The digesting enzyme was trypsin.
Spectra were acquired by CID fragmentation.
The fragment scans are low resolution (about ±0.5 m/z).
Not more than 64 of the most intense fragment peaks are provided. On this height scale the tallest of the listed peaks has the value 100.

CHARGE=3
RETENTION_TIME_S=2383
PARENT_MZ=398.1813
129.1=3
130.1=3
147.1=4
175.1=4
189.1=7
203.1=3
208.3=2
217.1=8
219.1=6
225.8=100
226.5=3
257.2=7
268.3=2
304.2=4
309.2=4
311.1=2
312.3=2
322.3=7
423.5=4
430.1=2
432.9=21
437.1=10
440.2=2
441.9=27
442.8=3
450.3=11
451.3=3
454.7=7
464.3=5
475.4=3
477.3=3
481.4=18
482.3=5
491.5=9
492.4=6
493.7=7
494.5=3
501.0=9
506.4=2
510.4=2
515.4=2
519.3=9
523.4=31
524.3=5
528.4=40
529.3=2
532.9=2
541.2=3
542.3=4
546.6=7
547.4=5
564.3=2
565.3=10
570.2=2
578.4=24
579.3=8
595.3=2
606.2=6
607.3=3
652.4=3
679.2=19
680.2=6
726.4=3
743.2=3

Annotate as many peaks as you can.
147.1,y1
450.3,y3
225.8,y3(2+)
565.3,y4
652.4,y5
441.9,y7(2+)
523.4,y8(2+)
311.1,b2
440.2,b3
541.2,b4
743.2,b6
432.9,y7-18(2+)
451.3,y3 13C

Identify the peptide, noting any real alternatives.
M(ox)YETSDFRK (95%)

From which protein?
Elongation factor P (efp, Q6MKB4, Bdellovibrio bacteriovorus), residues 1 to 9.